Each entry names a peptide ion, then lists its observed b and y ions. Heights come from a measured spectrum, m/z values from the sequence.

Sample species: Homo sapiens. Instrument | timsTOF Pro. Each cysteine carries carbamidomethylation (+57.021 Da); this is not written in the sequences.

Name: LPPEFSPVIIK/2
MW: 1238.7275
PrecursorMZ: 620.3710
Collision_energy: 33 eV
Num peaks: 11
260.197 100 y2
472.349 43 y4
569.402 53 y5
584.308 21 b5
656.434 52 y6
671.340 58 b6
803.503 55 y7
867.461 39 b8
932.545 39 y8
980.545 43 b9
1029.598 95 y9

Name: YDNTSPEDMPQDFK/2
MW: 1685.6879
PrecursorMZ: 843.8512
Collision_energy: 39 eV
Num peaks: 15
294.181 48 y2
393.140 35 b3
494.188 45 b4
537.267 39 y4
581.220 26 b5
634.320 100 y5
765.360 20 y6
807.316 33 b7
880.387 33 y7
922.342 29 b8
1009.430 27 y8
1053.383 27 b9
1106.482 58 y9
1193.514 50 y10
1294.562 15 y11

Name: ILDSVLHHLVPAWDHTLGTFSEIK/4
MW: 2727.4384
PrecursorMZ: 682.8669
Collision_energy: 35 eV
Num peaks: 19
260.197 95 y2
458.256 100 b8^2+
476.271 14 y4
528.303 56 b5
623.340 61 y5
724.388 64 y6
752.875 94 y13^2+
781.409 63 y7
801.402 79 y14^2+
850.936 93 y15^2+
867.460 80 b15^2+
894.493 83 y8
915.505 34 b8
917.984 47 b16^2+
995.541 36 y9
1044.537 69 y18^2+
1101.079 57 y19^2+
1235.132 63 b22^2+
1247.627 49 y11

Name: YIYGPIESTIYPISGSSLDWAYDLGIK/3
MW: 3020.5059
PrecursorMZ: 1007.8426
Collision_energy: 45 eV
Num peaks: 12
317.218 43 y3
430.302 53 y4
707.376 80 b6
708.393 72 y6
779.430 21 y7
965.509 49 y8
1024.499 78 b9
1080.536 51 y9
1137.583 100 b10
1280.652 47 y11
1300.646 53 b11
1367.684 61 y12

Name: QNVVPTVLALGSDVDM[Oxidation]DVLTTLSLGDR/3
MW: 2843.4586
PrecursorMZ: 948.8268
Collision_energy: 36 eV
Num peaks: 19
342.177 100 b3
347.167 66 y3
441.246 89 b4
460.251 70 y4
547.283 78 y5
660.367 28 y6
738.414 47 b7
761.415 46 y7
851.499 39 b8
862.463 69 y8
922.536 60 b9
975.547 28 y9
1035.620 33 b10
1054.033 48 y20^2+
1074.615 45 y10
1189.642 40 y11
1252.152 52 y24^2+
1301.686 82 y25^2+
1336.678 40 y12

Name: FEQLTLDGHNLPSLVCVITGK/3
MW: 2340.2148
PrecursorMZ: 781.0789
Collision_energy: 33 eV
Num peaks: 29
305.182 57 y3
405.177 38 b3
418.266 47 y4
517.334 47 y5
518.261 50 b4
537.305 84 y10^2+
578.275 19 b10^2+
593.847 39 y11^2+
619.309 43 b5
634.817 39 b11^2+
677.365 11 y6
719.398 50 y13^2+
726.859 76 b13^2+
732.393 30 b6
747.909 69 y14^2+
776.433 32 y7
805.422 34 y15^2+
832.936 33 b15^2+
861.964 24 y16^2+
889.518 19 y8
912.488 15 y17^2+
912.951 44 b16^2+
969.030 37 y18^2+
1033.059 72 y19^2+
1041.500 76 b9
1069.551 50 b19^2+
1073.602 29 y10
1097.580 26 y20^2+
1098.062 100 b20^2+

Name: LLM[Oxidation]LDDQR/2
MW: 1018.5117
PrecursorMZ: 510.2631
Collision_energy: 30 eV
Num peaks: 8
303.178 55 y2
374.211 100 b3
418.204 37 y3
533.231 15 y4
646.315 62 y5
717.349 25 b6
793.351 57 y6
906.435 5 y7

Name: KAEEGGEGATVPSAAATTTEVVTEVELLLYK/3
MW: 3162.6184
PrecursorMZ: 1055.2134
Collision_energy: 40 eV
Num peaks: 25
310.176 69 y2
423.260 68 y3
536.344 93 y4
649.428 49 y5
678.326 73 b15^2+
701.310 41 b7
713.844 50 b16^2+
764.368 91 b17^2+
768.432 71 y13^2+
778.471 70 y6
829.369 38 b9
877.539 62 y7
930.416 75 b10
979.471 52 b21^2+
1006.582 71 y8
1029.005 75 b22^2+
1029.485 65 b11
1107.630 54 y9
1144.050 36 b24^2+
1206.698 36 y10
1213.570 100 b13
1305.766 21 y11
1371.190 17 b28^2+
1434.809 43 y12
1482.750 20 y29^2+

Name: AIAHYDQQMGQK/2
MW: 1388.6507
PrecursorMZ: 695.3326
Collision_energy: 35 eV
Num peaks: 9
463.233 75 y4
671.315 90 b6
719.350 100 y6
834.377 77 y7
927.432 72 b8
997.441 57 y8
1058.472 93 b9
1134.500 42 y9
1205.537 56 y10

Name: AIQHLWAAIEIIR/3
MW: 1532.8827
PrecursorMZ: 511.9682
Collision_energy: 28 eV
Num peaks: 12
401.287 86 y3
450.246 81 b4
530.330 54 y4
563.330 70 b5
611.359 100 y10^2+
643.414 76 y5
714.451 72 y6
749.409 66 b6
785.488 45 y7
820.446 75 b7
891.484 50 b8
971.567 67 y8

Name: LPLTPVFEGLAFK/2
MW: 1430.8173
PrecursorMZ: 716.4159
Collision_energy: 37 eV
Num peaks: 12
211.144 7 b2
324.228 61 b3
365.218 64 y3
425.276 100 b4
478.302 76 y4
535.324 66 y5
664.366 62 y6
954.529 56 b9
1007.556 77 y9
1108.604 44 y10
1221.688 34 y11
1318.741 81 y12

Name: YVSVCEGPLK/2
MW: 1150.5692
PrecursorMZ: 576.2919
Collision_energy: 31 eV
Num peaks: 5
543.314 78 y5
703.344 43 y6
802.413 100 y7
889.445 41 y8
988.513 49 y9